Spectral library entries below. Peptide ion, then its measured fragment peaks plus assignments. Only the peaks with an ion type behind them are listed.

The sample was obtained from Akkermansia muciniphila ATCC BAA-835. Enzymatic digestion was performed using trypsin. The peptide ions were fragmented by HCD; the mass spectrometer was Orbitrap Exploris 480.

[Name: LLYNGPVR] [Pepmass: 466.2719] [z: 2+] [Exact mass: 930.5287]
m/z (Th),I(rel),Annotation
136.076,0.30,imm Y
175.119,0.10,y1
199.180,0.38,a2
227.176,0.12,b2
371.240,0.03,y3
411.233,0.03,y4-17
428.262,0.15,y4
525.278,0.05,y5-17
542.304,0.29,y5
688.346,0.07,y6-17
705.367,1.00,y6
818.451,0.18,y7
Confidence: near certain, 99%

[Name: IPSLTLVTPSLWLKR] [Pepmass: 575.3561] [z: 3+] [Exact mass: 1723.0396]
m/z (Th),I(rel),Annotation
157.097,0.10,internal-PS-28
159.092,0.08,imm W
167.081,0.11,internal-PS-18
173.129,0.06,internal-SL-28
175.119,0.14,y1
183.149,0.12,a2
185.092,0.21,internal-PS
187.145,0.07,internal-LT-28
201.124,0.08,internal-SL
211.143,0.09,b2
215.140,0.10,internal-LT
280.165,0.14,b3-18
284.160,0.06,internal-SLT-18
298.176,0.17,b3
301.692,0.05,y4^2
302.172,0.07,internal-SLT
303.213,0.06,y2
314.208,0.08,internal-TLV
358.235,0.04,y5^2
399.227,0.10,internal-PSLT
415.256,0.07,internal-SLTL
416.300,0.16,y3
450.277,0.64,y7^2
484.314,0.05,a5
494.297,0.16,b5-18
500.799,0.19,y8^2
512.309,0.21,b5
537.659,0.33,y14^3
550.334,0.08,y9^2
602.377,0.34,y4
606.875,0.09,y10^2
607.381,0.14,b6-18
611.376,0.21,internal-PSLTLV
625.388,0.12,b6
657.399,0.14,y11^2
713.942,0.08,y12^2
714.445,0.10,y12^2+i
715.463,0.16,y5
724.461,0.09,b7
757.459,0.16,y13^2
802.492,0.25,y6
805.988,0.07,y14^2
806.495,0.12,y14^2+i
825.501,0.05,b8
899.546,1.00,y7
1000.596,0.45,y8
1099.660,0.22,y9
1212.755,0.06,y10
1313.811,0.07,y11
Confidence: near certain, 99%

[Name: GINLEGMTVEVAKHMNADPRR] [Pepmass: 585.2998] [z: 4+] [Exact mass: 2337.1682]
m/z (Th),I(rel),Annotation
104.053,0.24,imm M
110.071,0.11,imm H
143.118,1.00,a2
171.113,0.30,b2
175.119,0.16,y1
200.139,0.54,internal-AK
214.640,0.75,y3^2
228.134,0.22,internal-IN
285.156,0.38,b3
357.176,0.10,internal-NLE
428.273,0.53,y3
498.743,0.10,y8^2
541.950,0.17,y14^3
562.788,0.15,y9^2
598.309,0.16,y10^2
604.636,0.34,y16^3
647.839,0.30,y11^2
703.364,0.10,y12-18^2
712.362,0.56,y12^2
712.866,0.84,y12^2+i
761.899,0.36,y13^2
805.909,0.17,b15^2
806.412,0.18,b15^2+i
812.421,0.62,y14^2
906.455,0.55,y16^2
970.975,0.46,y17^2
1196.592,0.10,b12-18
Confidence: near certain, 99%